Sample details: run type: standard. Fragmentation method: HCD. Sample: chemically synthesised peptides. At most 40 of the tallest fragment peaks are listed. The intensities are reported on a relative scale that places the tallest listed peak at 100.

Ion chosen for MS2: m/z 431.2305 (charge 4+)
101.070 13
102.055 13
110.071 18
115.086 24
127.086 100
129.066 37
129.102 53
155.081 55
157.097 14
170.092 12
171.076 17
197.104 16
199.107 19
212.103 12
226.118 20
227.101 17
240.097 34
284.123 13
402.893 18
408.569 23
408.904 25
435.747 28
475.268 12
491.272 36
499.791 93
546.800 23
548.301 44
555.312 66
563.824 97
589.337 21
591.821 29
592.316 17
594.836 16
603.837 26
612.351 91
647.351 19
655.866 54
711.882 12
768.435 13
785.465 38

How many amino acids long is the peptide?
Residues: 16.

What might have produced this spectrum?
GPEQSPQGRPVGTRQK
Match probability: 99%

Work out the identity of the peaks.
589.337 [y5] | 785.465 [y7 +PV] | 499.791 [y9^2 +GR] | 563.824 [y10^2 +Q] | 612.351 [y11^2 +P] | 408.569 [y11^3] | 655.866 [y12^2 +S] | 155.081 [b2 +GP] | 284.123 [b3 +E] | 129.102 [y1-H2O] | 768.435 [y7-NH3] | 555.312 [y10-NH3^2] | 603.837 [y11-NH3^2] | 647.351 [y12-NH3^2] | 127.086 [a2] | 157.097 [internal-VG] | 199.107 [internal-PE-CO] | 226.118 [internal-PQ] | 227.101 [internal-PE] | 101.070 [imm. Q] | 102.055 [imm. E] | 408.904 [y11^3 iso1]

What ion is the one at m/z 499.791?
The peak at m/z 499.791 is y9^2: the last 9 residues (GRPVGTRQK), charge 2+.

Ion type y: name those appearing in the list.
y5, y7, y9, y10, y11 and y12.